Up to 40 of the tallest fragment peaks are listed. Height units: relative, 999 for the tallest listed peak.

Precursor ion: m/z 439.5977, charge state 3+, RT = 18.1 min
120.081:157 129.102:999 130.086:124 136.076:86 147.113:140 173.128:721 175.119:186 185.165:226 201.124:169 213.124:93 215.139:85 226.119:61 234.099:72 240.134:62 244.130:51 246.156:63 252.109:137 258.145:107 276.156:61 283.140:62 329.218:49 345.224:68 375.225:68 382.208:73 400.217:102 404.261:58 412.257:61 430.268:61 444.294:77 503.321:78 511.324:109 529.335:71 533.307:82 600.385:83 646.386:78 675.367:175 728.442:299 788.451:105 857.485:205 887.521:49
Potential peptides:
1) SLKTVLGDKVEK (confidence 99%)
PTMs: none | Chemical formula: C58H105N15O19 | Calculated monoisotopic mass: 1315.7711 Da | Precursor mass error: +0.1 ppm | Intensity explained: 58% | Cleavages seen: 9 of 11 | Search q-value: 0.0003 | Order not shown by the fragments: S1-L2, G7-D8
Peak assignments: {"y1-H2O": 129.102, "y1-NH3": 130.086, "y1": 147.113, "a2": 173.128, "b2": 201.124, "y2-H2O": 258.145, "y2": 276.156, "b3": 329.218, "y3": 375.225, "GDKV internal": 400.217, "b4-H2O": 412.257, "b4": 430.268, "y4": 503.321, "b5-H2O": 511.324, "b5": 529.335, "y6": 675.367, "y7": 788.451, "y8": 887.521}

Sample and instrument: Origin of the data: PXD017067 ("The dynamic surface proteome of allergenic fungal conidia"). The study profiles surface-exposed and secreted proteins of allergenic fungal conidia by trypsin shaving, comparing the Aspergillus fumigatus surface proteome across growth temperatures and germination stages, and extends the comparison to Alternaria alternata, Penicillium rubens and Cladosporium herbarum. The sample: organism: Alternaria alternata; material: resting conidia. Digestion was done with trypsin. The instrument in this experiment was Q Exactive.